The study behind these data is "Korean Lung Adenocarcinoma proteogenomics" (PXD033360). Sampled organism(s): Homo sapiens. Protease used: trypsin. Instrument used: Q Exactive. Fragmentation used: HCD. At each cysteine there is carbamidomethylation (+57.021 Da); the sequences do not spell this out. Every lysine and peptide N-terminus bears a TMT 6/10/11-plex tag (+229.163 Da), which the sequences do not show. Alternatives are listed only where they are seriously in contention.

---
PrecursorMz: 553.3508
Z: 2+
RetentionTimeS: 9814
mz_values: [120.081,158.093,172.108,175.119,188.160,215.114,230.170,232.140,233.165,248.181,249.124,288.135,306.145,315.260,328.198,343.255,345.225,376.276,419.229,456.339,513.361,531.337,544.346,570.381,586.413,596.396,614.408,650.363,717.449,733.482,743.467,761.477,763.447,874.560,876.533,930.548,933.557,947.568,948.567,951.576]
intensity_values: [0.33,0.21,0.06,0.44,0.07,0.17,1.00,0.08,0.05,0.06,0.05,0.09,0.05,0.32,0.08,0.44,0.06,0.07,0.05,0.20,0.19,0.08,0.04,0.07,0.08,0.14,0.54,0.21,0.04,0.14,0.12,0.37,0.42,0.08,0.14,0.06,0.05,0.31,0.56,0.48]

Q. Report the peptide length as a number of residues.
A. The peptide has 8 residues.

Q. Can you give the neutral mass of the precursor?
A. It is 1104.687 Da, since (m/z − 1.00728) × 2 gives that value.

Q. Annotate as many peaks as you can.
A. {"175.119": "y1 +R", "232.140": "y2 +G", "345.225": "y3 +L", "650.363": "y6 +GTF", "763.447": "y7 +L", "343.255": "b1 +I", "456.339": "b2 +L", "513.361": "b3 +G", "614.408": "b4 +T", "761.477": "b5 +F", "874.560": "b6 +L", "158.093": "y1-NH3", "215.114": "y2-NH3", "328.198": "y3-NH3", "596.396": "b4-H2O", "743.467": "b5-H2O", "315.260": "a1", "586.413": "a4", "733.482": "a5", "544.346": "precursor-H2O++", "249.124": "int(TF)", "288.135": "int(GTF-H2O)", "306.145": "int(GTF)", "419.229": "int(LGTF)", "120.081": "imm F", "230.170": "tag ion"}

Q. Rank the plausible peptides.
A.
#1 ILGTFLGR - 99%

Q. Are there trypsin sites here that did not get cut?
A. Zero missed sites.